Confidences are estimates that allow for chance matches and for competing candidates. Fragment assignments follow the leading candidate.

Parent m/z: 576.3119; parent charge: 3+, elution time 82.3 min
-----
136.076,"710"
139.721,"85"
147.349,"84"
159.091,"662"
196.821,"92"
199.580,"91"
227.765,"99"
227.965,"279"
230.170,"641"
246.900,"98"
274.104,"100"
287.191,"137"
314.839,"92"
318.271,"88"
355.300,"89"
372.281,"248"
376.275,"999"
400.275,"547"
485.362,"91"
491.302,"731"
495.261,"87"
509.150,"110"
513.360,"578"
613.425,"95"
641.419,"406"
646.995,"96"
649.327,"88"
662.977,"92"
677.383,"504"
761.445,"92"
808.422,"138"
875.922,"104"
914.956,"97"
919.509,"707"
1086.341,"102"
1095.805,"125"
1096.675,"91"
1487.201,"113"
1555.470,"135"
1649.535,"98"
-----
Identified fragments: 376.275 (y1+), 491.302 (y2+), 677.383 (y3+), 808.422 (y4+), 287.191 (b1+), 400.275 (b2+), 513.360 (b3+), 641.419 (b4+), 919.509 (b6+), 372.281 (a2+), 485.362 (a3+), 613.425 (a4+), 136.076 (imm Y), 159.091 (imm W), 230.170 (cleaved tag)
Best hit: [TMT6plex]-GILQYDMWDK[TMT6plex] (99%)
Modified residues: a TMT 6/10/11-plex tag on the N-terminus and a TMT 6/10/11-plex tag on K10; Error: -1.6 ppm; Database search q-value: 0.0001; Protein match: Ribonucleoside-diphosphate reductase large subunit (RnrL, P48591); Species: Drosophila melanogaster; Order not shown by the fragments: Y5-D6

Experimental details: Source species: Drosophila melanogaster. Recorded for this sample: material: embryos; time: 18-24 h after egg laying; extract: anti-HA immunoprecipitation; mixed conditions: BRWD3-HA IP and Oregon-R control IP, 3 replicates each. Peptides were generated by digestion with trypsin. MS2 spectra: HCD, acquired on Orbitrap Fusion.